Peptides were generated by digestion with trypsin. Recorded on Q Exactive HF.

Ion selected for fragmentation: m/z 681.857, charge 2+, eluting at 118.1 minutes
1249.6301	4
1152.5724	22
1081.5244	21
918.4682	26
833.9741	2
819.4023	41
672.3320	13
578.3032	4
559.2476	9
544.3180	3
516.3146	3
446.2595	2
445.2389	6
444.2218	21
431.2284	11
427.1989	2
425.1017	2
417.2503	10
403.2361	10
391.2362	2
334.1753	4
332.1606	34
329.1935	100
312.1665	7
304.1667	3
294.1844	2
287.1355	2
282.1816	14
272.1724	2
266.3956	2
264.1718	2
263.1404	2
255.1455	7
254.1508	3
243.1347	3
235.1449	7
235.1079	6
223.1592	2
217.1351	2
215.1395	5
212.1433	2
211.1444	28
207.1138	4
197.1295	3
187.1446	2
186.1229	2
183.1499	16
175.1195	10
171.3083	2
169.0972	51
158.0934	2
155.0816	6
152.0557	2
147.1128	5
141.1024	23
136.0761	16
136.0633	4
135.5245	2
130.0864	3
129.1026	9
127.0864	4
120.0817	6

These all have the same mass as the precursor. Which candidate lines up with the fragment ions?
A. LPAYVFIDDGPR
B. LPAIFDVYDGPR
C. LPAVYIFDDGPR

Candidate A, LPAYVFIDDGPR. Matching the b and y ions to the spectrum gives 14 for A, 9 for B and 12 for C.

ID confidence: 99%
Labelled peaks: y1 175.1195; y2 272.1724; y3 329.1935; y4 444.2218; y5 559.2476; y6 672.3320; y7 819.4023; y8 918.4682; y9 1081.5244; y10 1152.5724; y11 1249.6301; b2 211.1444; b3 282.1816; b5 544.3180; y1-NH3 158.0934; y2-NH3 255.1455; y3-NH3 312.1665; y4-NH3 427.1989; b3-H2O 264.1718; a2 183.1499; internal-GP-CO 127.0864; internal-PA-CO 141.1024; internal-GP 155.0816; internal-PA 169.0972; internal-AY-CO 207.1138; internal-AY 235.1079; internal-YV-CO 235.1449; internal-YV 263.1404; internal-PAY 332.1606; internal-AYV 334.1753; internal-PAYV 431.2284; imm F 120.0817; imm Y 136.0761